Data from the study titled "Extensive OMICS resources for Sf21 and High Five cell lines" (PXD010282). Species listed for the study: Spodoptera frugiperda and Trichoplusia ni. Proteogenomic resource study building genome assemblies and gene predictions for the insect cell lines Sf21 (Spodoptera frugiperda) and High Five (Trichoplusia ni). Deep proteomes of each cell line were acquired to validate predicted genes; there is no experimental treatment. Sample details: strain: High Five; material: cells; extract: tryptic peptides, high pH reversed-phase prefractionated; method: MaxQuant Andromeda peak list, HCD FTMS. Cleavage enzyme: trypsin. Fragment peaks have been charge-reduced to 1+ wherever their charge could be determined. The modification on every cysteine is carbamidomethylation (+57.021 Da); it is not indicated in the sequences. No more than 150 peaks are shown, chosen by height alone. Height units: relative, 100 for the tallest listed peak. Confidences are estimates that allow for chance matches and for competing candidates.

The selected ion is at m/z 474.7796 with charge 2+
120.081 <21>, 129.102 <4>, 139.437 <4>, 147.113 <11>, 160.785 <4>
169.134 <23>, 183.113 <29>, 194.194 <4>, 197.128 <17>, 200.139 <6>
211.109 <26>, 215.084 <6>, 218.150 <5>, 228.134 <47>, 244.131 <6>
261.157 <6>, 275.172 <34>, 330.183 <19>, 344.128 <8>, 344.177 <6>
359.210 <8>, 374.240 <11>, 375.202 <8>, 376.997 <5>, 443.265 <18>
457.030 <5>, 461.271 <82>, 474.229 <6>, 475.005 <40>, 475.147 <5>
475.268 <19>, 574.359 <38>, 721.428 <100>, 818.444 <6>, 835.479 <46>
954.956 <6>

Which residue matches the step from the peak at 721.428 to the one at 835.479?
Here the gap is 114.051, a match for asparagine (N) with its residue mass of 114.043.

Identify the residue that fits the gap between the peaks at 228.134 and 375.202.
They sit 147.068 apart, and that matches phenylalanine (F) (residue mass 147.068).

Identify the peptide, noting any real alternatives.
LNFISVGAK [0.99]

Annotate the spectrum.
147.113  y(1)
218.150  y(2)
275.172  y(3)
374.240  y(4)
461.271  y(5)
574.359  y(6)
721.428  y(7)
835.479  y(8)
228.134  b(2)
375.202  b(3)
129.102  y(1)-H2O
443.265  y(5)-H2O
818.444  y(8)-NH3
211.109  b(2)-NH3
200.139  a(2)
244.131  int. SVG
120.081  immonium F

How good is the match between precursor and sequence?
The calculated value is m/z 474.7793, and the resulting error is +0.7 ppm.

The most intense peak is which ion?
You are looking at y(7) at m/z 721.428, which corresponds to the last 7 residues (FISVGAK), charge 1+.

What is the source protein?
Myosin heavy chain 95F isoform X1 (LOC118268178, A0A9R0D2Z9, Spodoptera frugiperda), residues 635 to 643 (other genes whose proteins hold it: 2).

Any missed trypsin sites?
Count: 0.